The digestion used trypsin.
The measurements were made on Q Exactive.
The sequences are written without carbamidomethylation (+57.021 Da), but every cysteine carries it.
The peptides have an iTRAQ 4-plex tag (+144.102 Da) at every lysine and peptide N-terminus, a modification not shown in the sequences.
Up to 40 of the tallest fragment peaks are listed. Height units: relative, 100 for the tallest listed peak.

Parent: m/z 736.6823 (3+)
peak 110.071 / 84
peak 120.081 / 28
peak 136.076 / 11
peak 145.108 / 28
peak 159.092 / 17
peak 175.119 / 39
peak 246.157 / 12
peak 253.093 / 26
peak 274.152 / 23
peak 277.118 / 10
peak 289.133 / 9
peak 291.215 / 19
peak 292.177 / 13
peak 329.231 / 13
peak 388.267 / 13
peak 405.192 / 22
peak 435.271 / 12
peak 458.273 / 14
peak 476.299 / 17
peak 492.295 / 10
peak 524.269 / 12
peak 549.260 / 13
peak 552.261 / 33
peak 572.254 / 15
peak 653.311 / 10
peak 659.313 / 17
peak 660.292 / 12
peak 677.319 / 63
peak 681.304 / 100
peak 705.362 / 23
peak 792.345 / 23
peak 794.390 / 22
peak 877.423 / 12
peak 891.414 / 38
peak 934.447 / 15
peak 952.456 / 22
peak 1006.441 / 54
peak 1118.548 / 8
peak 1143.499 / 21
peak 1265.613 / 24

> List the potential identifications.
EMFEITGLHDVDQGWMR
Probability: 0.99

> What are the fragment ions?
b(4) (681.30); Imm-H (110.07); y(5) (677.32); y(8) (1006.44); y(1) (175.12); y(7) (891.41); b(3) (552.26); Imm-F (120.08); cleaved tag (145.11); int(HD) (253.09); y(6) (792.35); b(1) (274.15); b(5) (794.39); b(2) (405.19); b(7) (952.46); y(9) (1143.50); Imm-W (159.09); b(10)++ (659.31); y(9)++ (572.25); b(7)-H2O (934.45); y(4) (549.26); a(3) (524.27); a(1) (246.16); y(5)-NH3 (660.29); b(6)-H2O (877.42); a(4) (653.31); int(FE) (277.12); y(2)-NH3 (289.13)